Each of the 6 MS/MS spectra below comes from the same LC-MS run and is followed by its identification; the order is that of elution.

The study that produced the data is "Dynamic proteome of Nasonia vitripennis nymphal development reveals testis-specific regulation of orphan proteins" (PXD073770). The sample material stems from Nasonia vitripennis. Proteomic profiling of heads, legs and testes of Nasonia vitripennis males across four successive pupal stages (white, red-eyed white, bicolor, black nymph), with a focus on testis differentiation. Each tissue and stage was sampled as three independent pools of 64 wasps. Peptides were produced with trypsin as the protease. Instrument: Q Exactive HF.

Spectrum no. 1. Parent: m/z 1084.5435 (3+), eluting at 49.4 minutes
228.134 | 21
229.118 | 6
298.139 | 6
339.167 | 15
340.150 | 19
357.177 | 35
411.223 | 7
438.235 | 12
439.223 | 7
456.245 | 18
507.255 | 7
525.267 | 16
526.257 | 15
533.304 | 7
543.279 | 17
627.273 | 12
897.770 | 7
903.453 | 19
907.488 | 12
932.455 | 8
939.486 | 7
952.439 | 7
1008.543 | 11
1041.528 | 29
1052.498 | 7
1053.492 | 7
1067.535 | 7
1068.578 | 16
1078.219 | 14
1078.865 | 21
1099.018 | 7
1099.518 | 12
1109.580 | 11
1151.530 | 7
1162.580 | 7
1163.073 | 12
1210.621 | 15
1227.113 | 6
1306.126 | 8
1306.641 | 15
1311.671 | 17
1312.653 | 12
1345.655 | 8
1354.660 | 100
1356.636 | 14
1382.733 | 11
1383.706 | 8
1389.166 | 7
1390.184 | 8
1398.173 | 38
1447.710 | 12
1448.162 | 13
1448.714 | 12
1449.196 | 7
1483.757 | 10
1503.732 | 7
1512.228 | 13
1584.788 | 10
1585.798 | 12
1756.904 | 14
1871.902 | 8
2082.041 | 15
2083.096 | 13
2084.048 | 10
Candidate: QVEVSPGTENQPIDTATTATTTTSSSITERK as its M+1 isotope (confidence 0.99)
Peak labels:
b2	228.134
internal VE	229.118
b3-H2O	339.167
b3-NH3	340.150
b3	357.177
b4-H2O	438.235
b4-NH3	439.223
b4	456.245
b5-H2O	525.267
b5-NH3	526.257
y4	533.304
b5	543.279
internal PGTENQ	627.273
y8	907.488
y9	1008.543
y20++	1041.528
p-H2O+++	1078.219
y10	1109.580
b11-H2O	1151.530
y22++	1162.580
y22++ isotope	1163.073
y11	1210.621
y23++	1227.113
y25++	1306.126
y12	1311.671
y26-H2O++	1345.655
y26++	1354.660
y13	1382.733
y27-H2O++	1389.166
y27++	1398.173
y28++	1447.710
y14	1483.757
y29-NH3++	1503.732
y29++	1512.228
y15	1584.788
y15 isotope	1585.798
y17	1756.904
y18	1871.902
y20	2082.041

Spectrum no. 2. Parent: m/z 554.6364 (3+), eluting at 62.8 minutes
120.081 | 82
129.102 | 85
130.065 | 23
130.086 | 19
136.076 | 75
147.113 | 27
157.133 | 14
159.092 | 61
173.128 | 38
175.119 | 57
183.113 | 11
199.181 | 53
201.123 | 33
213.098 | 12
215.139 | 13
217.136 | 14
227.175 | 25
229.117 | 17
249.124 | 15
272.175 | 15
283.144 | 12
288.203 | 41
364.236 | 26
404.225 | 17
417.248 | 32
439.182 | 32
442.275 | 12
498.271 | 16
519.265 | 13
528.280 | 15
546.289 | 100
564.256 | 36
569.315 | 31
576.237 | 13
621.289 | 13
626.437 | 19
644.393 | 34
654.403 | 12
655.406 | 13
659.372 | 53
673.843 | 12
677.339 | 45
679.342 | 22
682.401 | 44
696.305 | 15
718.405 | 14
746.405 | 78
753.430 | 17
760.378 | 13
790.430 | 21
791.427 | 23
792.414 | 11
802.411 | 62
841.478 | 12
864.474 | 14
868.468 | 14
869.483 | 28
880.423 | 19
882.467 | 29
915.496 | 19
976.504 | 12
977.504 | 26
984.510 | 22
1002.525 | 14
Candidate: IIHPPEDLSLEEIR as its M+1 isotope (confidence 0.99)
Peak labels:
y1	175.119
a2	199.181
b2	227.175
y2	288.203
b3	364.236
y3	417.248
internal PPED	439.182
y4-H2O	528.280
y4	546.289
y5	659.372
y6	746.405
b7	802.411
y7-H2O	841.478
b8	915.496
b9-H2O	984.510
b9	1002.525

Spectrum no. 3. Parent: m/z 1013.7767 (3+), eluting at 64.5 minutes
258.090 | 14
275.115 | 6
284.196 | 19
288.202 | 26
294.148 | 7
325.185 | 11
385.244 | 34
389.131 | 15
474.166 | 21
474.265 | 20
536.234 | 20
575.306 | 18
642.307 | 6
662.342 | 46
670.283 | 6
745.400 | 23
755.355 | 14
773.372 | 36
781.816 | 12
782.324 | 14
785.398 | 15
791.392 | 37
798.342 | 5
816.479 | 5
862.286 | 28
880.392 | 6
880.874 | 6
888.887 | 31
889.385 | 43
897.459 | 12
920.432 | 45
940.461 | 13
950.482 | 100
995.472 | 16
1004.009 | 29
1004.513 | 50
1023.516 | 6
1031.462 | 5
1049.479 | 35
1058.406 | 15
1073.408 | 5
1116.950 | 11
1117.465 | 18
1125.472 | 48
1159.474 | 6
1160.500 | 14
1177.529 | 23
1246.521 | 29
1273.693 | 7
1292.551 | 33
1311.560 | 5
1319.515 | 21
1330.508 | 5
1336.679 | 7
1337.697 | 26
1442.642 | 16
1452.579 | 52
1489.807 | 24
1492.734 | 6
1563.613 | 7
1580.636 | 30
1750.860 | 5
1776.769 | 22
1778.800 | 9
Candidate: ALVTPC[Carbamidomethyl]M[Oxidation]PSC[Carbamidomethyl]EPVQC[Carbamidomethyl]DQEEESTGELR as its M+1 isotope (confidence 0.85)
Peak labels:
internal PC[Carbamidomethyl]	258.090
b3	284.196
y2	288.202
internal PVQ	325.185
b4	385.244
internal PSC[Carbamidomethyl]E	474.166
y4	474.265
y5	575.306
y6	662.342
internal PSC[Carbamidomethyl]EPV	670.283
y7-H2O	773.372
y13-H2O++	781.816
y13-NH3++	782.324
y7	791.392
y15-NH3++	880.392
y15++	888.887
y15++ isotope	889.385
y8	920.432
y9-H2O	1031.462
y9	1049.479
y19-NH3++	1116.950
y19++	1125.472
y10-NH3	1160.500
y10	1177.529
y11	1292.551
y12	1452.579
y13-NH3	1563.613
y13	1580.636
y15	1776.769

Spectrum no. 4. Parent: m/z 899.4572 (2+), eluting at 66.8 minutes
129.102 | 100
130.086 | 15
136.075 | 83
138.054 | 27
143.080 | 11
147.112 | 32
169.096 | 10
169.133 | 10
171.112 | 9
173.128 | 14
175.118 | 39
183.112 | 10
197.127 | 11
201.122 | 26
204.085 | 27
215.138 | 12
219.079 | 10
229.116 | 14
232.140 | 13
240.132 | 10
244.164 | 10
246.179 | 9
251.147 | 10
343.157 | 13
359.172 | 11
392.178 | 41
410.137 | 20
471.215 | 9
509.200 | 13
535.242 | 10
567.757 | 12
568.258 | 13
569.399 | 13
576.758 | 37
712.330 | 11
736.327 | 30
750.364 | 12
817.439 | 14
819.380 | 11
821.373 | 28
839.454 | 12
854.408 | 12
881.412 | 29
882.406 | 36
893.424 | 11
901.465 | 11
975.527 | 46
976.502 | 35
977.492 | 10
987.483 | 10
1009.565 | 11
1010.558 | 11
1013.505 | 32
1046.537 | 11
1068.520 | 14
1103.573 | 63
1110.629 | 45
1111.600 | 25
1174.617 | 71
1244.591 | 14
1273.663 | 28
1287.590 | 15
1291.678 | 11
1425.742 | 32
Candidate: IDYMVAGAGTGGTISGIGR as its M+2 isotope (confidence 0.99)
Peak labels:
Imm-Y	136.075
y1	175.118
a2	201.122
b2	229.116
y2	232.140
internal MVAG	359.172
b3	392.178
internal DYM	410.137
internal DYMV	509.200
b7	750.364
y9	817.439
b8	821.373
y10-NH3	901.465
y11	975.527
y12	1046.537
y13	1103.573
y14	1174.617
y15	1273.663

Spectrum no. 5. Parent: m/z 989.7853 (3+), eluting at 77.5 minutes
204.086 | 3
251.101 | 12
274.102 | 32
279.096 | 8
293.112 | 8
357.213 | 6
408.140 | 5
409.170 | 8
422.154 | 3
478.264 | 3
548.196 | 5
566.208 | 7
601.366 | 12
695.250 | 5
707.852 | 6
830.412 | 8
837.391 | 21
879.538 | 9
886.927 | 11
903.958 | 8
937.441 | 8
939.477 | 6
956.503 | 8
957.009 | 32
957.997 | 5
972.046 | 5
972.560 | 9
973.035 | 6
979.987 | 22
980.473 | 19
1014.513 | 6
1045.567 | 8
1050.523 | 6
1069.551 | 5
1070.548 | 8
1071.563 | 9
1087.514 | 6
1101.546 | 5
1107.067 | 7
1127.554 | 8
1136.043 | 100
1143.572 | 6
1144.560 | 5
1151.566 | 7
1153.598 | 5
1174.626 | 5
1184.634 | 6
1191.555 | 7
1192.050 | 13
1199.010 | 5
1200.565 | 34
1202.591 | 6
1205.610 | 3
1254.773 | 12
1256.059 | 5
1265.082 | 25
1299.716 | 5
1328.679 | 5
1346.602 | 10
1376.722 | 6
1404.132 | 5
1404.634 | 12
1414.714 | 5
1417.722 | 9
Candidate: SADYEEPSQWVGSDRDYTYDELLAR as its M+2 isotope (confidence 0.90)
Peak labels:
internal DY-CO	251.101
b3	274.102
internal DY	279.096
internal YE	293.112
internal DYE	408.140
internal YEE	422.154
b5-H2O	548.196
b5	566.208
y5	601.366
b6	695.250
y11++	707.852
y14++	837.391
y15++	886.927
y18++	1087.514
y19++	1136.043
y9	1143.572
y20-H2O++	1191.555
y20-NH3++	1192.050
y20++	1200.565
y21-H2O++	1256.059
y21++	1265.082
y22++	1346.602
y23++	1404.132
y23++ isotope	1404.634
y11	1414.714

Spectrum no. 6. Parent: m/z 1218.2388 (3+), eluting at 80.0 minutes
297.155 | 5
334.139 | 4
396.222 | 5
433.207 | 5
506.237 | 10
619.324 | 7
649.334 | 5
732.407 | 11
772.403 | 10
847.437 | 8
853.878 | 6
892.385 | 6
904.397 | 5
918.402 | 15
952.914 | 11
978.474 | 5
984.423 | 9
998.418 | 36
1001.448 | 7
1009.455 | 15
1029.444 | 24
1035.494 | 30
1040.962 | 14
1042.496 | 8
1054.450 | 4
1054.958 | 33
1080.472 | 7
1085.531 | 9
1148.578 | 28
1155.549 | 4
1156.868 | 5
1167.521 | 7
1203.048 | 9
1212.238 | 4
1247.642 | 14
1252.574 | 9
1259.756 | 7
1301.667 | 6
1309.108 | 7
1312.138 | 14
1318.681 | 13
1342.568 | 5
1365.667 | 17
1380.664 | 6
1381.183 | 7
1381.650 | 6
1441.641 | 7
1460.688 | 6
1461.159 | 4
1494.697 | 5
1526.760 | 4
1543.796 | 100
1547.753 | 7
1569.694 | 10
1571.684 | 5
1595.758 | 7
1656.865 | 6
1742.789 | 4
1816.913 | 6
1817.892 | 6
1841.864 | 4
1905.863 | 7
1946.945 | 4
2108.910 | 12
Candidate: AIVDC[Carbamidomethyl]GFEHPSEVQHEC[Carbamidomethyl]IPQAVLGMDILC[Carbamidomethyl]QAK as its M+1 isotope (confidence 0.99)
Peak labels:
internal PQA	297.155
internal GFE	334.139
internal PQAV	396.222
y4	506.237
y5	619.324
y6	732.407
y14++	772.403
y7	847.437
b15++	853.878
b8	892.385
b16++	918.402
y8	978.474
b17++	998.418
a9	1001.448
b9	1029.444
y9	1035.494
b18++	1054.958
y10	1148.578
b20++	1167.521
b21++	1203.048
p-NH3+++	1212.238
y11	1247.642
b22++	1252.574
y12-NH3	1301.667
b23++	1309.108
y23++	1312.138
y12	1318.681
b12	1342.568
y24++	1380.664
b13	1441.641
y14-NH3	1526.760
y14	1543.796
b14	1569.694
y15	1656.865
y16	1816.913
b18	2108.910